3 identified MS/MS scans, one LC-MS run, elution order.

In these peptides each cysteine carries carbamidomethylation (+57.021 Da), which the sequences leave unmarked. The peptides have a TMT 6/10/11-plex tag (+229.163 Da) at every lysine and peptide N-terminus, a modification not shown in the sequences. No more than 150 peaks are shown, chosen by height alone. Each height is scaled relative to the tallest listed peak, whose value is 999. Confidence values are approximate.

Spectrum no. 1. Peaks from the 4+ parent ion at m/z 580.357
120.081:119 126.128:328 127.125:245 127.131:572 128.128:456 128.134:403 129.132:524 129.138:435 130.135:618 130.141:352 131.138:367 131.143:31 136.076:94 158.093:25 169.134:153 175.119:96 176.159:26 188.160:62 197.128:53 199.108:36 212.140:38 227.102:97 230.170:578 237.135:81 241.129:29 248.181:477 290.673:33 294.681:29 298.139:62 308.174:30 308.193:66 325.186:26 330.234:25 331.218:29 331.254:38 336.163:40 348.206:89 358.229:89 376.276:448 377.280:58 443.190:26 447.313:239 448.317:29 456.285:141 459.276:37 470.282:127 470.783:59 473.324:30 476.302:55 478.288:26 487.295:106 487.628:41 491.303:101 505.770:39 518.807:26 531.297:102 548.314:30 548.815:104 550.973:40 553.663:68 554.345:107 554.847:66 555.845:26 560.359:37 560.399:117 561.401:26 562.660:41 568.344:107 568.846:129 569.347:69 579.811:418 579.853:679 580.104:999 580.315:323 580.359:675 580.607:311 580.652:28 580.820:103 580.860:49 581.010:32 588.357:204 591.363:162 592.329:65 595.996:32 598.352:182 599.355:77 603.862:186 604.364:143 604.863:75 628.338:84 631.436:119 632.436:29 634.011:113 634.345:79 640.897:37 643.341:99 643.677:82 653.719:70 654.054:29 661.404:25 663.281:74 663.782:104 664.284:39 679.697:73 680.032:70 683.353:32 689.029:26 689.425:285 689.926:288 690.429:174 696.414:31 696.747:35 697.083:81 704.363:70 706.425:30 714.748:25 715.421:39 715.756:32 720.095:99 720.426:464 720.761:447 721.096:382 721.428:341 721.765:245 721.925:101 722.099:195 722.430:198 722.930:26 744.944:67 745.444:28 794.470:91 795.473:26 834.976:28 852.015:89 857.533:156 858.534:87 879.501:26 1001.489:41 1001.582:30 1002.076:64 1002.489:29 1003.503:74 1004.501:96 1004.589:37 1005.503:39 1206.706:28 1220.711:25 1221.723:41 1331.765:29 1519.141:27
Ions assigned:
376.276,y1 +K
447.313,y2 +A
560.399,y3 +L
631.436,y4 +A
857.533,y6 +PE
591.363,y9++ +APR
640.897,y10++ +V
689.425,y11++ +P
358.229,b1 +Q
459.276,b2 +T
308.193,b3++ +R
470.282,b6++ +PVQ
518.807,b7++ +P
568.344,b8++ +V
1206.706,b9 +A
603.862,b9++
487.295,b11+++ +PR
562.660,b13+++ +PE
744.944,y12-NH3++
598.352,b3-NH3
348.206,b4-NH3++
794.470,b5-NH3
834.976,b13-NH3++
330.234,a1
579.853,precursor++++
298.139,internal PEA
325.186,internal PVQ
230.170,tag ion
126.128,tag reporter
127.125,tag reporter
127.131,tag reporter
128.128,tag reporter
128.134,tag reporter
129.132,tag reporter
129.138,tag reporter
130.135,tag reporter
130.141,tag reporter
131.138,tag reporter
131.143,tag reporter
377.280,y1 13C
448.317,y2 13C
470.783,b6++ 13C
487.628,b11+++ 13C
561.401,y3 13C
568.846,b8++ 13C
569.347,b8++ 13C2
580.104,precursor++++ 13C
580.359,precursor++++ 13C2
580.607,precursor++++ 13C3
599.355,b3-NH3 13C
604.364,b9++ 13C
604.863,b9++ 13C2
632.436,y4 13C
689.926,y11++ 13C
690.429,y11++ 13C2
745.444,y12-NH3++ 13C
795.473,b5-NH3 13C
858.534,y6 13C
First choice: QTRPVQPVAPRPEALAK as its M+2 isotope [high]
Molecular formula: C98[13C]8H180N28[15N]2O27
Intensity explained: 59%

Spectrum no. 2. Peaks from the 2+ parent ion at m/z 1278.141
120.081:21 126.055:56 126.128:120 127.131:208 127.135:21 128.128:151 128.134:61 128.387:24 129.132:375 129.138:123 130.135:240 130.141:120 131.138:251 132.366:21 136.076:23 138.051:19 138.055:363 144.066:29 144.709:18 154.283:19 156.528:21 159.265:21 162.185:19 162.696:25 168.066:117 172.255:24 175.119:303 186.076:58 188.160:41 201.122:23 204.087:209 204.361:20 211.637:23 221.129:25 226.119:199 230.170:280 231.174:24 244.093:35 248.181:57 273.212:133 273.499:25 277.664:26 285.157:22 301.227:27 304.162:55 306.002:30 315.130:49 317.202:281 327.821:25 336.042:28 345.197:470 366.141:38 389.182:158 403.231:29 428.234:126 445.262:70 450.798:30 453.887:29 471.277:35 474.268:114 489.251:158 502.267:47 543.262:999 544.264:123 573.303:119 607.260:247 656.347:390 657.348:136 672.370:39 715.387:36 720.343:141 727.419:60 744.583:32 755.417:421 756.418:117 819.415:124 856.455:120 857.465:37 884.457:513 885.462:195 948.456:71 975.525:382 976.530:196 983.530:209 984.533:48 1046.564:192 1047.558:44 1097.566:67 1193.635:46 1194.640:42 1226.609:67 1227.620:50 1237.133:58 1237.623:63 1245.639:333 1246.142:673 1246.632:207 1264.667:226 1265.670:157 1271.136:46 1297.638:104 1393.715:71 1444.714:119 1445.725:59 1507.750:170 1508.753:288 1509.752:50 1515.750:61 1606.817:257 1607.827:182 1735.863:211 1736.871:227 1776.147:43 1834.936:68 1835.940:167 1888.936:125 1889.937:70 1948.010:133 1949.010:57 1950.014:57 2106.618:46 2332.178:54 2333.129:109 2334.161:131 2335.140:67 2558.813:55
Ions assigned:
175.119,y1 +R
304.162,y2 +E
403.231,y3 +V
474.268,y4 +A
975.525,y8
1046.564,y9 +A
1193.635,y10 +F
1264.667,y11 +A
1393.715,y12 +E
1507.750,y13 +N
1606.817,y14 +V
1735.863,y15 +E
1834.936,y16 +V
1948.010,y17 +L
345.197,b1 +D
607.260,b3 +M[Oxidation]D
720.343,b4 +L
819.415,b5 +V
948.456,b6 +E
428.234,b2-CH4SO
543.262,b3-CH4SO
656.347,b4-CH4SO
755.417,b5-CH4SO
884.457,b6-CH4SO
983.530,b7-CH4SO
1097.566,b8-CH4SO
1226.609,b9-CH4SO
1444.714,b11-CH4SO
1515.750,b12-CH4SO
317.202,a1
1245.639,precursor-CH4SO++
315.130,internal NEA
389.182,internal PQY
502.267,internal PQYL
573.303,internal PQYLA
672.370,internal PQYLAV
120.081,Imm-F
136.076,Imm-Y
230.170,tag ion
126.128,tag reporter
127.131,tag reporter
127.135,tag reporter
128.128,tag reporter
128.134,tag reporter
129.132,tag reporter
129.138,tag reporter
130.135,tag reporter
130.141,tag reporter
131.138,tag reporter
231.174,tag ion 13C
544.264,b3-CH4SO 13C
657.348,b4-CH4SO 13C
756.418,b5-CH4SO 13C
885.462,b6-CH4SO 13C
976.530,y8 13C
984.533,b7-CH4SO 13C
1047.558,y9 13C
1194.640,y10 13C
1227.620,b9-CH4SO 13C
1246.142,precursor-CH4SO++ 13C
1246.632,precursor-CH4SO++ 13C2
1265.670,y11 13C
1445.725,b11-CH4SO 13C
1508.753,y13 13C
1509.752,y13 13C2
1607.827,y14 13C
1736.871,y15 13C
1835.940,y16 13C
1949.010,y17 13C
1950.014,y17 13C2
First choice: DM[Oxidation]DLVEVNEAFAPQYLAVER as its M+1 isotope [high]
Molecular formula: C110[13C]4H177N26[15N]O37S
Intensity explained: 78%

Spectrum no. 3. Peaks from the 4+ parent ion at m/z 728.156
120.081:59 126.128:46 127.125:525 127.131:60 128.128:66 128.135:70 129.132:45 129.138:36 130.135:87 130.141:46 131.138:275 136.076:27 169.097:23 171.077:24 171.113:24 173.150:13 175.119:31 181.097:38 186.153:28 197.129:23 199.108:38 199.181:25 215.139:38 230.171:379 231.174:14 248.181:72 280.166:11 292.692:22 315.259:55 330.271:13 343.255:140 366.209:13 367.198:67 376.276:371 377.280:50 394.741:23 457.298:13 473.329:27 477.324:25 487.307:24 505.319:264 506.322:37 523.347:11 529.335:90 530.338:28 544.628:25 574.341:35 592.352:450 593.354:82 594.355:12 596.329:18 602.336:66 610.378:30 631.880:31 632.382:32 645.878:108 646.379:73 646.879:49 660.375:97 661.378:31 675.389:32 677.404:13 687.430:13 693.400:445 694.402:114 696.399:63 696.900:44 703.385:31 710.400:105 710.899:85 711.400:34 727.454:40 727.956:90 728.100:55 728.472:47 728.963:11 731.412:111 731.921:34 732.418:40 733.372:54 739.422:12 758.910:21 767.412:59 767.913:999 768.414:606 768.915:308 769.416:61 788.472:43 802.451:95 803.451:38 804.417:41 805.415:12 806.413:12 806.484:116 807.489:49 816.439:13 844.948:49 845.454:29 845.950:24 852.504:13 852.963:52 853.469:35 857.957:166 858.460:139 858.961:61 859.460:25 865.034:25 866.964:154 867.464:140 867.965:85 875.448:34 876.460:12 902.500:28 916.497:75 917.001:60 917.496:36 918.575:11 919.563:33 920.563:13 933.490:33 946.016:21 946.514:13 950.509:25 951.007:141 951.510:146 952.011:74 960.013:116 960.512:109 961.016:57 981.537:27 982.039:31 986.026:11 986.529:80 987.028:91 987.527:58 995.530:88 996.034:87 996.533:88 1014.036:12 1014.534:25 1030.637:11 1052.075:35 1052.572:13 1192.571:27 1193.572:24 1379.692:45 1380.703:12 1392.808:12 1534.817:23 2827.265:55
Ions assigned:
376.276,y1 +K
505.319,y2 +E
592.352,y3 +S
693.400,y4 +T
806.484,y5 +L
919.563,y6 +L
343.255,b1 +L
529.335,b2 +W
660.375,b3 +M
731.412,b4 +A
802.451,b5 +A
933.490,b6 +M
645.878,b7++ +K
710.400,b8++ +E
1534.817,b9 +D
767.913,b9++
816.439,b10++ +P
866.964,b11++ +T
916.497,b12++ +V
960.013,b13++ +S
995.530,b14++ +A
1052.075,b15++ +L
487.307,y2-H2O
574.341,y3-H2O
675.389,y4-H2O
788.472,y5-H2O
394.741,y5-H2O++
758.910,b9-H2O++
857.957,b11-H2O++
951.007,b13-H2O++
986.529,b14-H2O++
315.259,a1
632.382,a3
171.113,internal PT-CO
181.097,internal PT-H2O
197.129,internal LT-H2O
199.108,internal PT
215.139,internal LT
602.336,internal KED
733.372,internal MKED
230.171,tag ion
126.128,tag reporter
127.125,tag reporter
127.131,tag reporter
128.128,tag reporter
128.135,tag reporter
129.132,tag reporter
129.138,tag reporter
130.135,tag reporter
130.141,tag reporter
131.138,tag reporter
231.174,tag ion 13C
377.280,y1 13C
506.322,y2 13C
530.338,b2 13C
593.354,y3 13C
594.355,y3 13C2
646.379,b7++ 13C
646.879,b7++ 13C2
661.378,b3 13C
694.402,y4 13C
710.899,b8++ 13C
711.400,b8++ 13C2
732.418,b4 13C
768.414,b9++ 13C
768.915,b9++ 13C2
769.416,b9++ 13C3
803.451,b5 13C
807.489,y5 13C
858.460,b11-H2O++ 13C
858.961,b11-H2O++ 13C2
859.460,b11-H2O++ 13C3
867.464,b11++ 13C
867.965,b11++ 13C2
917.001,b12++ 13C
917.496,b12++ 13C2
920.563,y6 13C
951.510,b13-H2O++ 13C
952.011,b13-H2O++ 13C2
960.512,b13++ 13C
961.016,b13++ 13C2
987.028,b14-H2O++ 13C
987.527,b14-H2O++ 13C2
996.034,b14++ 13C
996.533,b14++ 13C2
1052.572,b15++ 13C
First choice: LWMAAMKEDPTVSALLTSEK as its M+1 isotope [high]
Molecular formula: C122[13C]12H221N26[15N]3O37S2
Intensity explained: 84%

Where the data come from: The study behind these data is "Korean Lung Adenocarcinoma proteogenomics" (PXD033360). Sample source (organism): Homo sapiens. Proteolysis: trypsin. For these measurements the instrument was Q Exactive and fragmentation was done by HCD.